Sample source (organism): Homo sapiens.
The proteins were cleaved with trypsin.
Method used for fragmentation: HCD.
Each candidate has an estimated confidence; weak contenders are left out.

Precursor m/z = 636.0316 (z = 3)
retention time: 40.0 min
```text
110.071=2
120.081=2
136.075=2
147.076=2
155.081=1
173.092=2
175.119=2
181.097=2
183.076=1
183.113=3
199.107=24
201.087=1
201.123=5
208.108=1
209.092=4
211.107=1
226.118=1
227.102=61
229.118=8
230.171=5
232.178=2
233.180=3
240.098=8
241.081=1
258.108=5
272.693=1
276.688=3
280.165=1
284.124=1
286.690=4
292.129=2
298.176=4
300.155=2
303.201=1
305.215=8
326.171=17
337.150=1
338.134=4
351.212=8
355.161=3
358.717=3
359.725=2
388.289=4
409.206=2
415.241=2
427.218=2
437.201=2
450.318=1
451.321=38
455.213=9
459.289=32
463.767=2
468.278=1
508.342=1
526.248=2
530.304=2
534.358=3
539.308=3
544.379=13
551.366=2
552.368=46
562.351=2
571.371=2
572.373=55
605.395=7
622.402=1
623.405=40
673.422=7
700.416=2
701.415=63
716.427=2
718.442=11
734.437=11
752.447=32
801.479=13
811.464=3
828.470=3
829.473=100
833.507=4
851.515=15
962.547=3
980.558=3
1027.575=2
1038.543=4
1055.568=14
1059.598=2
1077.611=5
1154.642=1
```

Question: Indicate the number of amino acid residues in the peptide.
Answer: It has 12 residues.

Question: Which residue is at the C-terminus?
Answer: K = lysine.

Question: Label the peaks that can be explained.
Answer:
b5	829.47
b4	701.42
int. PE	227.10
b3	572.37
y2	552.37
y3	623.41
y1	451.32
y4	752.45
b2	459.29
int. PE-CO	199.11
int. PEV	326.17
y5	851.52
b7	1055.57
a5	801.48
a3	544.38
y4-H2O	734.44
int. PEVE	455.21
int. EQ-H2O	240.10
tag ion	305.22
int. EV	229.12
a4	673.42
y3-H2O	605.40
int. EV-CO	201.12
y7	1077.61
int. EQ	258.11
b7-NH3	1038.54
int. PE-H2O	209.09
y5-H2O	833.51
b5-H2O	811.46
y2^2	276.69
y6	980.56
int. EQP	355.16
y2-H2O	534.36
y6-H2O	962.55
y7^2	539.31
int. AT	173.09
a7	1027.58
y7-H2O	1059.60
y7-H2O^2	530.30
int. PEVEA	526.25
int. GLE	300.16
int. QP	226.12
int. AT-H2O	155.08
int. EA	201.09
int. EV-H2O	211.11
int. EQP-H2O	337.15
y3-H2O^2	303.20
int. EA-H2O	183.08
b8	1154.64

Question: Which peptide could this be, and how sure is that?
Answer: (tmtpro)-PGLEQPEVEATK(tmtpro) (almost certain, 99%)

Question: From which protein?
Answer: Mevalonate kinase (MVK, Q03426), residues 346 to 357.